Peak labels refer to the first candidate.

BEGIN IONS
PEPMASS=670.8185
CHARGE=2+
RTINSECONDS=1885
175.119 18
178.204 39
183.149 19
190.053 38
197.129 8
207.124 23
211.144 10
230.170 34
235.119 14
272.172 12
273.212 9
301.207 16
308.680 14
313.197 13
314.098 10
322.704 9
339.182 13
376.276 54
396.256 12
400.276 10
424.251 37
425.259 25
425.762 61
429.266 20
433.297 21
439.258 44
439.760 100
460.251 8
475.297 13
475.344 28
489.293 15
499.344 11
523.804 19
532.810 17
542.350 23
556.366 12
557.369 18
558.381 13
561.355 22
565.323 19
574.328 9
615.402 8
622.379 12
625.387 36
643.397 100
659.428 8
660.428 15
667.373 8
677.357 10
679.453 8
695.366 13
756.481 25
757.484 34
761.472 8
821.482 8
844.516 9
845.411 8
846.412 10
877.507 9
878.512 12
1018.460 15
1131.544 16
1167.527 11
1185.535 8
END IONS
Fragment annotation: 190.053 is b1, 230.170 is tag ion, 376.276 is y1, 475.344 is y2, 558.381 is y3-CH4SO, 622.379 is y3, 659.428 is y4-CH4SO, 756.481 is y5-CH4SO
Interpretation: (+42.01)-M(+15.99)EDSPTM(+15.99)VK(+229.16)
ID confidence: 90%
Modified residues: acetylation on the N-terminus, oxidation on M1, oxidation on M7 and a TMT 6/10/11-plex tag on K9
Chemical formula: C52[13C]4H94N11[15N]O21S2
Calculated monoisotopic mass: 1339.6202 Da
Precursor mass error: +1.6 ppm
Share of listed intensity explained: 16%
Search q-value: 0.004
Residues whose order the peaks leave open: E2-T6

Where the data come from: The sample was sourced from Mus musculus. Recorded for this sample: run type: fraction series; material: liver; genotype: Hlcs floxed; time: 24 h fasted; tmt mix: eGFP-injected control and iCre-injected Hlcs liver knockout; fraction: 16. The enzyme used for digestion was trypsin. Fragmentation by HCD; spectra measured on Orbitrap Fusion Lumos.